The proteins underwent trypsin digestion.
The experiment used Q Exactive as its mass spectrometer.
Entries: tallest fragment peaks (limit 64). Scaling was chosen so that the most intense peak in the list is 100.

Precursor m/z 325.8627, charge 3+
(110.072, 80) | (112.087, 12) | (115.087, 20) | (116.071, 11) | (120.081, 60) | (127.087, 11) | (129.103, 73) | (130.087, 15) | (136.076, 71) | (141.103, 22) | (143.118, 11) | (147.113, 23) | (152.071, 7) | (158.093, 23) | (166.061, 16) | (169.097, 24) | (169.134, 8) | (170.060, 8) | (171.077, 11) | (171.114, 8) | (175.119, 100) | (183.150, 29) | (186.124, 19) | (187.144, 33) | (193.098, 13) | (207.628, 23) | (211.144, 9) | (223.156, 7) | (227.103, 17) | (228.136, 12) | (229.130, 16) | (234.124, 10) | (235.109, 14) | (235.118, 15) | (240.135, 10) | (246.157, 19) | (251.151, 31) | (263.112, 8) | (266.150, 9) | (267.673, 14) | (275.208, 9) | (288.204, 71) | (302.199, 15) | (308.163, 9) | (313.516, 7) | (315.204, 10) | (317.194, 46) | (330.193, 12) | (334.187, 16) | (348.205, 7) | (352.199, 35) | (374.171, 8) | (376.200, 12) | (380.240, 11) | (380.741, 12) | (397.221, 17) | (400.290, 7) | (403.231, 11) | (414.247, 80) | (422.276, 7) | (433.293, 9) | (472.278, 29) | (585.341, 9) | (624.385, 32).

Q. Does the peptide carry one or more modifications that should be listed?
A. Negative.

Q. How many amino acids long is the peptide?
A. The peptide has 9 residues.

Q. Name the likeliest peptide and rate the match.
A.
1. TIHPLPAAR [99%]

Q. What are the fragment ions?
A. {"y1": 175.119, "Imm-H": 110.072, "y4": 414.247, "y3": 317.194, "b3": 352.199, "a2": 187.144, "y6": 624.385, "y4(2+)": 207.628, "y1-NH3": 158.093, "y2": 246.157, "y4-NH3": 397.221, "y2-NH3": 229.130, "b3-H2O": 334.187, "Imm-R-NH3": 112.087, "PAA internal": 240.135, "IHP internal": 348.205}